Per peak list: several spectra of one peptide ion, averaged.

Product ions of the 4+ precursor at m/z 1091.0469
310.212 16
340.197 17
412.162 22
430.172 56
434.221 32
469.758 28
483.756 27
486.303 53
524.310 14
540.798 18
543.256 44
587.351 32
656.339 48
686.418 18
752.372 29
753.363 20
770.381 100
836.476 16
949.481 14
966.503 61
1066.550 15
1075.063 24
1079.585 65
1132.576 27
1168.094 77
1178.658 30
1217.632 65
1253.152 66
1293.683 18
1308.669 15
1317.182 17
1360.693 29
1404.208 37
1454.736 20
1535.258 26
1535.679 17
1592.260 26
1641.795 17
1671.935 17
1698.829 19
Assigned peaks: 310.212 PVI internal, 340.197 PNK internal, 412.162 b3-18, 430.172 b3, 434.221 b7^2, 483.756 b8^2, 486.303 y4, 524.310 PVIVD internal, 543.256 b4, 587.351 y5, 656.339 b5, 686.418 y6, 752.372 b6-18, 753.363 b6-17, 770.381 b6, 836.476 y14^2, 949.481 b8-17, 966.503 b8, 1066.550 y18-17^2, 1075.063 y18^2, 1079.585 b9, 1132.576 y19^2, 1168.094 y20^2, 1178.658 b10, 1217.632 y21^2, 1253.152 y22^2, 1293.683 b11, 1308.669 y23-17^2, 1317.182 y23^2, 1360.693 y24^2, 1404.208 y25^2, 1454.736 y26^2, 1592.260 y28^2, 1641.795 b14, 1671.935 y14
Likeliest peptide: EYHLLNPVIVDC(cam)TSSQAVADQYADFLREGFHVVTPNKK
Probability: 99%
Other contenders: none found
PTMs: carbamidomethylation on C12
Calculated monoisotopic mass: 4360.1587 Da
Backbone bonds with an ion: 22 of 37
Source protein: Bifunctional aspartokinase/homoserine dehydrogenase 1 (thrA, P00561)
Residues: 543-580
Protein's organism: Escherichia coli

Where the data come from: The material is from Escherichia coli. Fragmented using HCD.